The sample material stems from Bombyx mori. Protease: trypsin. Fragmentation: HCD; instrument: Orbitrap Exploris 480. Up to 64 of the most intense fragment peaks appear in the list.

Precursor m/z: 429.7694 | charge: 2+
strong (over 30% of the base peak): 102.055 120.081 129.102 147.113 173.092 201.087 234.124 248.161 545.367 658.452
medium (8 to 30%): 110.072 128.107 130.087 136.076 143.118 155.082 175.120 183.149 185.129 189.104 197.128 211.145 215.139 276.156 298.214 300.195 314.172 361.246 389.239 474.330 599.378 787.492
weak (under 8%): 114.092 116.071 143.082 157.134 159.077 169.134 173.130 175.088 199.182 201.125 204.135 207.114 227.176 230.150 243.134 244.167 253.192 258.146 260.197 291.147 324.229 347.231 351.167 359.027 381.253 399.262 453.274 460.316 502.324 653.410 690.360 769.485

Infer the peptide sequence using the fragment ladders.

The neutral mass of the precursor (m/z 429.7694, 2+) is 857.524 Da.

y ladder, read from the C-terminal end, beginning with water plus a proton (19.018):
y1 147.113: +128.095 = K
y2 248.161: +101.048 = T
y3 361.246: +113.085 = L/I
y4 474.330: +113.084 = L/I
y5 545.367: +71.037 = A
y6 658.452: +113.085 = L/I
y7 787.492: +129.040 = E
Remaining mass between the last y ion and MH+: 71.04 = A

For the b series, read from the N-terminus and start from a proton (1.007):
b2 201.087: +200.080 = a gap that fits A + E (order open)
b3 314.172: +113.085 = L/I

The peptide AELALLTK is the match, with a theoretical mass of 857.522 Da. Note that the steps do not separate L from I.

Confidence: 0.99
Fragment matches: 102.055 = Imm-E | 129.102 = y1-H2O | 130.087 = y1-NH3 | 147.113 = y1 | 157.134 = internal LA-CO | 173.092 = a2 | 185.129 = internal LA | 197.128 = internal LT-H2O | 199.182 = internal LL-CO | 201.087 = b2 | 215.139 = internal LT | 227.176 = internal LL | 230.150 = y2-H2O | 243.134 = internal EL | 248.161 = y2 | 298.214 = internal LAL | 314.172 = b3 | 361.246 = y3 | 399.262 = internal ALLT | 474.330 = y4 | 545.367 = y5 | 658.452 = y6 | 769.485 = y7-H2O | 787.492 = y7